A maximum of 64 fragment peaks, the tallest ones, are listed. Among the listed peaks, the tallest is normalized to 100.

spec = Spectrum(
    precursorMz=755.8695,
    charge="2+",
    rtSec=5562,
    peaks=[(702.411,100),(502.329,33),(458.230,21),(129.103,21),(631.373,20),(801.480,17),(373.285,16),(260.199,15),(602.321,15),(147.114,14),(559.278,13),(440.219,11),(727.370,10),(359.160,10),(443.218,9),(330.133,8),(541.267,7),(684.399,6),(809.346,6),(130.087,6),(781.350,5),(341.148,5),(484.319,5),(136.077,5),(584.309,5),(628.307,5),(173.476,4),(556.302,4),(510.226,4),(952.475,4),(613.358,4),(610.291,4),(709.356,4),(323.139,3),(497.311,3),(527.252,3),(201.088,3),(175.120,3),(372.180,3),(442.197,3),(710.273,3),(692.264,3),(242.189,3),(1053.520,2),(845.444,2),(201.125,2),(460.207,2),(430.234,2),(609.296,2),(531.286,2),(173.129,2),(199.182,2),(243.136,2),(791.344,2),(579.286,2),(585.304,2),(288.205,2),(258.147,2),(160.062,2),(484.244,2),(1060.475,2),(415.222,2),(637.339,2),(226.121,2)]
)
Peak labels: 147.114: y1 | 260.199: y2 | 373.285: y3 | 502.329: y4 | 631.373: y5 | 702.411: y6 | 801.480: y7 | 952.475: y8 | 1053.520: y9 | 359.160: b3 | 458.230: b4 | 559.278: b5 | 710.273: b6 | 809.346: b7 | 129.103: y1-H2O | 130.087: y1-NH3 | 242.189: y2-H2O | 484.319: y4-H2O | 613.358: y5-H2O | 684.399: y6-H2O | 341.148: b3-H2O | 440.219: b4-H2O | 541.267: b5-H2O | 692.264: b6-H2O | 430.234: a4 | 531.286: a5 | 781.350: a7 | 173.129: int(VT-CO) | 201.088: int(AE) | 201.125: int(VT) | 243.136: int(EL) | 330.133: int(AEE) | 372.180: int(EEL) | 443.218: int(AEEL)
Putative IDs:
- DDKVTC[+47.9847]VAEELLK [strong]
PTMs: trioxidation on C6
Formula: C62H107N15O26S
Calculated monoisotopic mass: 1509.7232 Da
Precursor mass error: +0.8 ppm
Explained intensity: 79%
Backbone bonds with an ion: 10 of 12
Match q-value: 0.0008

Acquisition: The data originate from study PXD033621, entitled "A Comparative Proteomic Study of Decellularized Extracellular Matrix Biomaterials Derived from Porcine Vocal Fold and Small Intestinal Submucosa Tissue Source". Biological source: Sus scrofa. Recorded for this sample: material: small intestinal submucosa; treatment: decellularized (commercial). Digestion protease: trypsin. Data acquired on Orbitrap Fusion.